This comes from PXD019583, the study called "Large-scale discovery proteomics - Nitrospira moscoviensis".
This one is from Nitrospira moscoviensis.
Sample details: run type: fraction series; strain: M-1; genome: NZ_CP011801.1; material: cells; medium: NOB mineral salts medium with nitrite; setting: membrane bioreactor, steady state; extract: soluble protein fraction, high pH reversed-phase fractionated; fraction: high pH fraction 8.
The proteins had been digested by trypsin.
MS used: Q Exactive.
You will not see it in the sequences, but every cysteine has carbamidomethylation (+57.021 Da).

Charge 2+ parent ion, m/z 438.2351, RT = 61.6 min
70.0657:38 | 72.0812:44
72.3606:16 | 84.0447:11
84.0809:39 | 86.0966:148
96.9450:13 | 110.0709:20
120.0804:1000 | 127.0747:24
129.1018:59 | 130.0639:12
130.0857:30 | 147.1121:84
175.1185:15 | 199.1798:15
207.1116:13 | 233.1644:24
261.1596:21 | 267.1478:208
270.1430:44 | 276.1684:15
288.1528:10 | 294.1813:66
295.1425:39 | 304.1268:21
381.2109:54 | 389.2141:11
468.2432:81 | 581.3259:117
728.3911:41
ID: FFLSSFK
Chance of being right: 99%
Modified residues: none
Chemical formula: C45H62N8O10
Explained intensity: 89%
Backbone bonds with an ion: 6 of 6
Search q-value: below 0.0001
From protein: Transglycosylase SLT domain-containing protein (NITMOv2_0412, A0A0K2G7B5)
Organism: Nitrospira moscoviensis
Peak assignments: 120.0804: F immonium, 267.1478: a2, 86.0966: L/I immonium, 581.3259: y5, 147.1121: y1, 468.2432: y4, 294.1813: y2, 129.1018: y1-18, 381.2109: y3, 270.1430: internal LSS-18, 728.3911: y6, 295.1425: b2, 84.0809: K-17 immonium, 130.0857: y1-17, 233.1644: internal FL-28, 261.1596: internal FL, 276.1684: y2-18, 288.1528: internal LSS